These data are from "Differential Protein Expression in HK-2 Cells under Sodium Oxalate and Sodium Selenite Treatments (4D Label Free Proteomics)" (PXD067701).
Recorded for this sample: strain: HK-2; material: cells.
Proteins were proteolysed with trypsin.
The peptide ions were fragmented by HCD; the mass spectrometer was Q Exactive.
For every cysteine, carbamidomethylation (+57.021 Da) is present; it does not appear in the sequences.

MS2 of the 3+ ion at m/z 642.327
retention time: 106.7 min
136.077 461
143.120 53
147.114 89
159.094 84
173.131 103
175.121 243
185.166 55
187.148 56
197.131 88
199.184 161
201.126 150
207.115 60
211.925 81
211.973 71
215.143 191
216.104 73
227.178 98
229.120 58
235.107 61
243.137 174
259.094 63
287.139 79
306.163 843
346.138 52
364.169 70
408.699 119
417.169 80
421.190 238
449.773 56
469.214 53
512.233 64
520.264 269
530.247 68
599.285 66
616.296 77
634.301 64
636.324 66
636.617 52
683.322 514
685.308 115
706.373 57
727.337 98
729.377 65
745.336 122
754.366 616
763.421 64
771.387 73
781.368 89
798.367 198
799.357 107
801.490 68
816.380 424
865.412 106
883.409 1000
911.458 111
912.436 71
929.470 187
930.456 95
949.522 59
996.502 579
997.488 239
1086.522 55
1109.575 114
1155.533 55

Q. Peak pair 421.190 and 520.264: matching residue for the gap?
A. The gap equals 99.074 and corresponds to valine (V), which has a residue mass of 99.068.

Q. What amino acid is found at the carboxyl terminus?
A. Arginine (R)

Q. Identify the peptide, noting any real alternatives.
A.
* LSEEASQALIEAYVDMR | confident

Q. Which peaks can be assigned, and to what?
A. y7 (883.409); y2 (306.163); y6 (754.366); y8 (996.502); y5 (683.322); imm Y (136.077); b8 (816.380); y4 (520.264); y1 (175.121); y3 (421.190); b8-H2O (798.367); int. IE-CO (215.143); b9 (929.470); int. IE (243.137); int. LI-CO (199.184); b2 (201.126); b7 (745.336); y9 (1109.575); b9-H2O (911.458); b8-NH3 (799.357); y7-H2O (865.412); a2 (173.131); b7-H2O (727.337); int. LI (227.178); int. SEEA (417.169); int. ASQ (287.139); b9-NH3 (912.436); b5 (530.247); b6-H2O (599.285); prec-H2O^3 (636.324); b5-H2O (512.233); int. EE (259.094)

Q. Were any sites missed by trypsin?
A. No missed cleavages.